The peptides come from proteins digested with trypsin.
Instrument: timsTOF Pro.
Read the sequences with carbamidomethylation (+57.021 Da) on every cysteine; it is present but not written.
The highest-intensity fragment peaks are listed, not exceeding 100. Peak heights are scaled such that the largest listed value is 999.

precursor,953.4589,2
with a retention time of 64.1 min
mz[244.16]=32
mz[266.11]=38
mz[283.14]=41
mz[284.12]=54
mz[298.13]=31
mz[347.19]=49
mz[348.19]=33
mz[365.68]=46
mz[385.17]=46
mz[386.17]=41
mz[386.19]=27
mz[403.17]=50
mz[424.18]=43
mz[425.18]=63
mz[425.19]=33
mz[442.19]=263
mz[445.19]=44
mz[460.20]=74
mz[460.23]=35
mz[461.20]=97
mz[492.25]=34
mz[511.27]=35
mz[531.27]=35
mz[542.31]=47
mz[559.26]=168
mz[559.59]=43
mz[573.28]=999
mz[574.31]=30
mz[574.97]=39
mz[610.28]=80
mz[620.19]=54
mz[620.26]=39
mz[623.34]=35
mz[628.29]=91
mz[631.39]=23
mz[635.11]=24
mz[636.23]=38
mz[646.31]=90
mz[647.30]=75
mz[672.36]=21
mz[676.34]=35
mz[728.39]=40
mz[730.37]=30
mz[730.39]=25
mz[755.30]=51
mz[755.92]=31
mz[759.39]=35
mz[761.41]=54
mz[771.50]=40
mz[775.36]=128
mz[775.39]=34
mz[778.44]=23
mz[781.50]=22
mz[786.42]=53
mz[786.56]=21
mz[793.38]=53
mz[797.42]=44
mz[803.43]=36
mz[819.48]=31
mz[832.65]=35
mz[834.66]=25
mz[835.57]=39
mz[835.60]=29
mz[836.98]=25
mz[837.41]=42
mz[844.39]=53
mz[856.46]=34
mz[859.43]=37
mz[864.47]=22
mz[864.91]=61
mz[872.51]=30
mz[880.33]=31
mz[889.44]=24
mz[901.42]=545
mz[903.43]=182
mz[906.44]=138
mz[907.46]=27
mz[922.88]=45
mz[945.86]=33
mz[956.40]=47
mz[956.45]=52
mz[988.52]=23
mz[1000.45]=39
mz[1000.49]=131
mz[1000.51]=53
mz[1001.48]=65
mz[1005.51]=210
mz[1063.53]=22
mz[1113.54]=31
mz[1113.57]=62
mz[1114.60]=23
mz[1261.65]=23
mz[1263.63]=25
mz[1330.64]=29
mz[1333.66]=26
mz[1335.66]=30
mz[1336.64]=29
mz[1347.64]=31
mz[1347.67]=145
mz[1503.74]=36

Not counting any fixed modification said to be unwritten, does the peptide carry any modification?
Yes. What should be reported: acetylation on the N-terminus.

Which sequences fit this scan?
[+42.0106]-ATSTGVSFLVGDGVPEAEK
Conf.: near certain

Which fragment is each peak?
347.19 → y3
573.28 → y5
672.36 → y6
844.39 → y8
901.42 → y9
1000.49 → y10
1113.57 → y11
1347.67 → y13
1503.74 → y15
403.17 → b4
460.20 → b5
559.26 → b6
646.31 → b7
793.38 → b8
906.44 → b9
1005.51 → b10
1333.66 → b14
1330.64 → y13-NH3
837.41 → y17-H2O²⁺
284.12 → b3-H2O
385.17 → b4-H2O
442.19 → b5-H2O
628.29 → b7-H2O
775.36 → b8-H2O
531.27 → a6
348.19 → int. SFL